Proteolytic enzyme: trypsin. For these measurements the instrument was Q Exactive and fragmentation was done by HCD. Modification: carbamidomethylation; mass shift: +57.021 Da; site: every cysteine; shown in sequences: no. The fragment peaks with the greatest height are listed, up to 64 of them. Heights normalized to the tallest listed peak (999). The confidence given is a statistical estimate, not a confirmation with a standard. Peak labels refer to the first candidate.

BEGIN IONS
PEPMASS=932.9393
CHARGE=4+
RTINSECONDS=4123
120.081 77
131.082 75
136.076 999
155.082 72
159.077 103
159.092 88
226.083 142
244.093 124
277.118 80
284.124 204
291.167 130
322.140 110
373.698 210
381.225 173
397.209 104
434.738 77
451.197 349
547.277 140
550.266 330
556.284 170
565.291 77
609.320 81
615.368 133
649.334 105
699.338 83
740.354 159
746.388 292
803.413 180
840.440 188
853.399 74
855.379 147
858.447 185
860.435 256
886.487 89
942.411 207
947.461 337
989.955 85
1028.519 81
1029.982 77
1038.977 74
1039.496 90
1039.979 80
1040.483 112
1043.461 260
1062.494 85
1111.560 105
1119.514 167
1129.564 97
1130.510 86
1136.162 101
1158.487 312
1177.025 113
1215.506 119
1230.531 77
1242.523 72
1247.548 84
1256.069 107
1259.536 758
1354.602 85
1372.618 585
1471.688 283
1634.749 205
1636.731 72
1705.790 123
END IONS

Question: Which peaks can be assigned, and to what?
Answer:
m/z 381.23: y3+ +PHK
m/z 740.35: y6+ +MNN
m/z 855.38: y7+ +D
m/z 942.41: y8+ +S
m/z 1043.46: y9+ +T
m/z 1158.49: y10+ +D
m/z 1259.54: y11+ +T
m/z 1372.62: y12+ +I
m/z 1471.69: y13+ +V
m/z 1634.75: y14+ +Y
m/z 1705.79: y15+ +A
m/z 853.40: y15++
m/z 989.96: y17++ +SW
m/z 1040.48: y18++ +T
m/z 1177.03: y21++ +GSE
m/z 1256.07: y23++ +GT
m/z 244.09: b2+ +EN
m/z 858.45: b8+
m/z 1354.60: y12-H2O+
m/z 1247.55: y23-NH3++
m/z 226.08: b2-H2O+
m/z 840.44: b8-H2O+
m/z 1028.52: b10-H2O+
m/z 1129.56: b11-H2O+
m/z 565.29: b11-H2O++
m/z 131.08: internal GT-CO
m/z 159.08: internal GT
m/z 136.08: Imm-Y
m/z 159.09: Imm-W

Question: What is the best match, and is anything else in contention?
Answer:
- ENPPHIAVSTTAGTGSETSWAYVITDTSDMNNPHK	highly likely, 90%

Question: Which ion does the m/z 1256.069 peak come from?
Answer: m/z: 1256.069 | Ion: y23++ | Description: the last 23 residues (GTGSETSWAYVITDTSDMNNPHK), charge 2+

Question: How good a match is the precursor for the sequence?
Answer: Calculated m/z 932.9338 implies an error of +5.9 ppm.